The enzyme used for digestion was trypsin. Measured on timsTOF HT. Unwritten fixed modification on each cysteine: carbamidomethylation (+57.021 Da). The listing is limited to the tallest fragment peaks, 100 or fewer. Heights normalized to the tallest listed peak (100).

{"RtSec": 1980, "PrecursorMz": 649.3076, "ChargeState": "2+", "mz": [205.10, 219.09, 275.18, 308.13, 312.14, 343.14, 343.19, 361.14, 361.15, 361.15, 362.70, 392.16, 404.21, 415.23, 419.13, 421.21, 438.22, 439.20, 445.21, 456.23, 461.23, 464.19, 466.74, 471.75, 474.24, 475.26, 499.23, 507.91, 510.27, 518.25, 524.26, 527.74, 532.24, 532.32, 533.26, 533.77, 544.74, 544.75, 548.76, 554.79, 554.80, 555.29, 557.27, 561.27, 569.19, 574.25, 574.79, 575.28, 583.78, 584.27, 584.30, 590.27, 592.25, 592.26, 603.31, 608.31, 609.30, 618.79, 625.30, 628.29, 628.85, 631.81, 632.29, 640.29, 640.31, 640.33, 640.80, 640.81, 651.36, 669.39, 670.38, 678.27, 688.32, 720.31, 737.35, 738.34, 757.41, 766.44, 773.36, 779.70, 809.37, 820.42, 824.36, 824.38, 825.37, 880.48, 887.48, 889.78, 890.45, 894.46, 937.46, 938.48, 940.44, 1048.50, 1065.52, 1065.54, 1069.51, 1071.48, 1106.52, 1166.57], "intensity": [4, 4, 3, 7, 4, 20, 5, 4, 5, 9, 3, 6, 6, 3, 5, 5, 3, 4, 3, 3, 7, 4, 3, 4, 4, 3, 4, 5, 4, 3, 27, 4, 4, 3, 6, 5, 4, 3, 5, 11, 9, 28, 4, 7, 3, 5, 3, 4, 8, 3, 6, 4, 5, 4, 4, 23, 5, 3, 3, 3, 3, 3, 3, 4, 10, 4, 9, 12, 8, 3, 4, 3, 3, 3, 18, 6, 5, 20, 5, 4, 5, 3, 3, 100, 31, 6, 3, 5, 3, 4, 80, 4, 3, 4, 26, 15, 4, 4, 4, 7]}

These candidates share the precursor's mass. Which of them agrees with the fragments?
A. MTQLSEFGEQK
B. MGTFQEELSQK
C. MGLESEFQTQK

The answer is A.

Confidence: near certain
Ions assigned: 824.38 y7; 937.46 y8; 524.26 y9-18^2; 1065.52 y9; 608.31 y5; 343.14 b3-18; 737.35 y6; 640.81 parent-18^2 M+1; 640.31 parent-18^2; 361.15 b3; 640.80 parent-17^2; 583.78 y10^2; 561.27 b5; 461.23 y4; 1166.57 y10; 404.21 y3; 533.26 y9^2; 575.28 y10-17^2; 205.10 a2; 474.24 b4; 1048.50 y9-17; 456.23 b4-18; 275.18 y2; 574.79 y10-18^2; 720.31 y6-17